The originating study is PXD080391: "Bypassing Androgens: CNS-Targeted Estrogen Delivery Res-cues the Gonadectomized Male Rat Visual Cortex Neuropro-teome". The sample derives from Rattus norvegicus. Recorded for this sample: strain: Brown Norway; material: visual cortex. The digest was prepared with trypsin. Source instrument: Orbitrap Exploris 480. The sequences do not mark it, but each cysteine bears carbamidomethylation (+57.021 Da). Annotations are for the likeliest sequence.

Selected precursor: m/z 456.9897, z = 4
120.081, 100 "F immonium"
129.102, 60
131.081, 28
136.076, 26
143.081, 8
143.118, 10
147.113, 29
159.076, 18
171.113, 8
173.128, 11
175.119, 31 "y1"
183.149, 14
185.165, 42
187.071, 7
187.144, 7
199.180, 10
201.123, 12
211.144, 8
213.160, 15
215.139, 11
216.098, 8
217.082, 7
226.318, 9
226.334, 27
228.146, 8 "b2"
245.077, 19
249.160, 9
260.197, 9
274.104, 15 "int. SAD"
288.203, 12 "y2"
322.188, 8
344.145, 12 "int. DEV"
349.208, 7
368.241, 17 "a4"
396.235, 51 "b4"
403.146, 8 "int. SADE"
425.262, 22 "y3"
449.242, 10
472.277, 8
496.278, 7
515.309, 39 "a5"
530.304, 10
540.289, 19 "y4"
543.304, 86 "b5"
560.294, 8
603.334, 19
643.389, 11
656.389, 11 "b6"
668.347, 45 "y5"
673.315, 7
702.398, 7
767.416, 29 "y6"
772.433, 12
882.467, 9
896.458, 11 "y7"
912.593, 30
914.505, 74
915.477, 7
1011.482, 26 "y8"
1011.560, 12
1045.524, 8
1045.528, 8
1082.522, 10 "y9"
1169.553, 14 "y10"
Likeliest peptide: RAPAFLSADEVQDHLR (prob. 99%)
Modifications: none
Chemical formula: C79H125N25O25
Matched intensity: 46%
From protein: Ketimine reductase mu-crystallin (Crym, Q9QYU4)
Protein's organism: Rattus norvegicus
Observed mass: 1823.930 Da